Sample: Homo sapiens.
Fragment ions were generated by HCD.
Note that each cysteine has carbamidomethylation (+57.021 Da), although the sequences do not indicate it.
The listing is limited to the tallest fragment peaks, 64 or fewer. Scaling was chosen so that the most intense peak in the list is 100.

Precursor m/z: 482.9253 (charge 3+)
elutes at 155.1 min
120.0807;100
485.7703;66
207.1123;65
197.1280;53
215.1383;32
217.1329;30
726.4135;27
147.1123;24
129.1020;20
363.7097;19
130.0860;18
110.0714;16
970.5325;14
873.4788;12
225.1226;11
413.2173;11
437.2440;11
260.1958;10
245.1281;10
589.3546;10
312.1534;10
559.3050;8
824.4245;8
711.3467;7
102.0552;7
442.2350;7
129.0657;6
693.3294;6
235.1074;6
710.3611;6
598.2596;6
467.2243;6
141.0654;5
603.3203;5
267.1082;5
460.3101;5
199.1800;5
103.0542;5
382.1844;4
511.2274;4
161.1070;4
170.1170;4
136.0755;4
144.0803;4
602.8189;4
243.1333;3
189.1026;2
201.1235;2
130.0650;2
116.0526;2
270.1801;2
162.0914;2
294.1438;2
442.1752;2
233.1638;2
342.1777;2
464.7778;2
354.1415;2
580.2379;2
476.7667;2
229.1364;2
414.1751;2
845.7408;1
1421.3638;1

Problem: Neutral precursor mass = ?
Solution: Subtract 1.00728 from the m/z and multiply the result by 3: 1445.754 Da.

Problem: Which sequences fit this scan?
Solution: ELSFPFHESILK, 99%

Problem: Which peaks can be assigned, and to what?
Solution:
| m/z | ion |
|---|---|
| 102.0552 | a1 |
| 110.0714 | immonium H |
| 120.0807 | immonium F |
| 129.1020 | y1-H2O |
| 130.0860 | y1-NH3 |
| 147.1123 | y1 |
| 201.1235 | int. LS |
| 207.1123 | int. SF-CO |
| 215.1383 | a2 |
| 217.1329 | int. FP-CO |
| 225.1226 | b2-H2O |
| 235.1074 | int. SF |
| 243.1333 | b2 |
| 245.1281 | int. FP |
| 260.1958 | y2 |
| 267.1082 | int. HE |
| 312.1534 | b3-H2O |
| 354.1415 | int. HES |
| 363.7097 | y6++ |
| 382.1844 | int. PFH |
| 414.1751 | int. FHE |
| 437.2440 | y7++ |
| 460.3101 | y4 |
| 467.2243 | int. HESI |
| 476.7667 | y8-H2O++ |
| 485.7703 | y8++ |
| 511.2274 | int. PFHE |
| 559.3050 | y9++ |
| 589.3546 | y5 |
| 598.2596 | int. PFHES |
| 602.8189 | y10++ |
| 603.3203 | y10++ isotope |
| 711.3467 | int. PFHESI |
| 726.4135 | y6 |
| 873.4788 | y7 |
| 970.5325 | y8 |

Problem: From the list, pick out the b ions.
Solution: b2.

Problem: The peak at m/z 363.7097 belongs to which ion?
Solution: The signal at m/z 363.7097 is annotated y6++: the last 6 residues (HESILK), charge 2+.

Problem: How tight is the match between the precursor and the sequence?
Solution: Calculated m/z 482.9258 implies an error of -1.0 ppm.

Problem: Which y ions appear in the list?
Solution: y1, y2, y4, y5, y6, y7, y8, y9 and y10.